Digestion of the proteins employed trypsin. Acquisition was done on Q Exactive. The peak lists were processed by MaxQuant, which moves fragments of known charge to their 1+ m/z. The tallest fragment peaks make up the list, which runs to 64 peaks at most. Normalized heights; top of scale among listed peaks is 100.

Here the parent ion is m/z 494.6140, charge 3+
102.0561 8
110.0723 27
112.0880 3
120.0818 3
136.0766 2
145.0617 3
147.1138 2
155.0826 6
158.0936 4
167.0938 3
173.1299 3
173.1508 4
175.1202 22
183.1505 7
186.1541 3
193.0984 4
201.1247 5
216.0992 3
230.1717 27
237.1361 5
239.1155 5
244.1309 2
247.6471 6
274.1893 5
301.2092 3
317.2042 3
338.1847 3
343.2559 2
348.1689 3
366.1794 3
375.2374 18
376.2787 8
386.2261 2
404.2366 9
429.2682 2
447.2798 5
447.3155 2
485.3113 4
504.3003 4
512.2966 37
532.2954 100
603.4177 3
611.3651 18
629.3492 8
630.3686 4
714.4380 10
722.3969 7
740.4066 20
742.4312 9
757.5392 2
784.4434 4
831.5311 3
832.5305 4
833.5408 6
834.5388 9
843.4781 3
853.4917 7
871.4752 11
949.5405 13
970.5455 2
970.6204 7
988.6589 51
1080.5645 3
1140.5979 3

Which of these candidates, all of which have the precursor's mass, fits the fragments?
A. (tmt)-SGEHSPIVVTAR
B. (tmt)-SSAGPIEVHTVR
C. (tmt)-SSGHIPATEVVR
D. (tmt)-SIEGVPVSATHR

Best fit: B
The matched b and y ions number 2 for A, 14 for B, 5 for C and 2 for D.

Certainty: 0.99
Labelled peaks: 532.2954 [b4] | 512.2966 [y4] | 110.0723 [imm H] | 230.1717 [tag ion] | 175.1202 [y1] | 740.4066 [y6] | 611.3651 [y5] | 375.2374 [y3] | 871.4752 [b7] | 714.4380 [a6] | 404.2366 [b2] | 742.4312 [b6] | 629.3492 [b5] | 102.0561 [imm E] | 722.3969 [y6-H2O] | 853.4917 [y7] | 247.6471 [y4-H2O(2+)] | 155.0826 [int GP] | 201.1247 [int TV] | 274.1893 [y2] | 239.1155 [int HT] | 237.1361 [int VH] | 447.2798 [a3] | 158.0936 [y1-NH3] | 504.3003 [a4] | 843.4781 [a7] | 216.0992 [int SAG] | 112.0880 [imm R-NH3] | 338.1847 [int VHT] | 317.2042 [b1] | 173.1299 [int TV-CO] | 366.1794 [int EVH] | 348.1689 [int EVH-H2O] | 386.2261 [b2-H2O] | 970.5455 [b8]